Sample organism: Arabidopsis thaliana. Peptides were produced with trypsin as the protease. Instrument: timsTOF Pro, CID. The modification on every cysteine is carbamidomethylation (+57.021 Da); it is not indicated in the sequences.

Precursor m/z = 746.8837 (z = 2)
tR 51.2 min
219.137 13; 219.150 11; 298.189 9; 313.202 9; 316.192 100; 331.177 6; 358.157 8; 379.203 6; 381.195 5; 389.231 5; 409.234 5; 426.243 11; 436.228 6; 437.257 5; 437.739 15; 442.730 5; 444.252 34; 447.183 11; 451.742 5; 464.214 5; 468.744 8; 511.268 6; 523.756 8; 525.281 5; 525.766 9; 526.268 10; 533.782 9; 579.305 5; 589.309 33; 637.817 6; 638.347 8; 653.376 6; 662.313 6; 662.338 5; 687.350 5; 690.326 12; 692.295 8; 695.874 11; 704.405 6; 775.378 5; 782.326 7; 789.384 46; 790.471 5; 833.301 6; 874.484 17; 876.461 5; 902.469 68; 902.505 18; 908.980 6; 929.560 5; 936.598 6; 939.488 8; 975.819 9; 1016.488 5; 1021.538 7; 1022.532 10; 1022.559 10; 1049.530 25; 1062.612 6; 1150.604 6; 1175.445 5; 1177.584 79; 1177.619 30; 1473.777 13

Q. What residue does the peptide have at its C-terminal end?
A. Leucine or isoleucine (L/I).

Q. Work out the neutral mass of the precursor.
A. (m/z − 1.00728) × 2 = 1491.753 Da.

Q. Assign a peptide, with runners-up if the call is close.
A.
- FRCPEVLFQPSL: 0.99

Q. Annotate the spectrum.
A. 316.192 [y3], 1177.584 [b9], 902.469 [b7], 789.384 [b6], 444.252 [y4], 589.309 [b9++], 1049.530 [b8], 219.137 [y2], 447.183 [b3-NH3], 426.243 [y4-H2O], 1021.538 [a8], 704.405 [y6], 442.730 [b7-H2O++], 464.214 [b3], 451.742 [b7++], 525.281 [b8++]

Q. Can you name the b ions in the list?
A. b3, b6, b7, b8 and b9.

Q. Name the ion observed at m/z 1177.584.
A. The ion observed at m/z 1177.584 is b9. It represents the first 9 residues (FRCPEVLFQ), charge 1+.

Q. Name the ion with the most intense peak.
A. Assignment for m/z 316.192: y3, i.e. the last 3 residues (PSL), charge 1+.